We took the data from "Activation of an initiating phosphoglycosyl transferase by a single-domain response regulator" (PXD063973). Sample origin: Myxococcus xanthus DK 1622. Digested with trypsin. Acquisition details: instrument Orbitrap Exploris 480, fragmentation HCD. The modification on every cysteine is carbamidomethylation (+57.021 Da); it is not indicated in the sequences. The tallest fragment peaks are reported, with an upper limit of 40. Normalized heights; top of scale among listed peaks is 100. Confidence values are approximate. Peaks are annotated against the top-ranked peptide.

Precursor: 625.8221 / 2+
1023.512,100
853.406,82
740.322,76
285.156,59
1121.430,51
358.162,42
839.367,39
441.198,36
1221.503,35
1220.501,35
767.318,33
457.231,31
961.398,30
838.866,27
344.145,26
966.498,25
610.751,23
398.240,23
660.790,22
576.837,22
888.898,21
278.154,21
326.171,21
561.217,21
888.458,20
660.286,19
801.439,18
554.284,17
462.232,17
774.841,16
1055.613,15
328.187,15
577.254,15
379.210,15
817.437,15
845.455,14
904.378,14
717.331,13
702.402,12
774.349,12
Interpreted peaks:
ion	m/z
b3	285.156
b4	398.240
y4	462.232
y5	577.254
y6	740.322
y7	853.406
y8	966.498
y9	1023.512
Best match: NLGLIYDETGR - 99%
Formula: C54H87N15O19 | Monoisotopic mass: 1249.6303 Da | Explained intensity: 35% | Bonds covered: 6 of 10 | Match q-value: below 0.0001 | From protein: Social gliding motility protein Tgl (tgl, Q1D7T6) | Location: 176-186 | Species: Myxococcus xanthus | Observed mass: 1249.630 Da | Order not shown by the fragments: N1-L2, E8-R11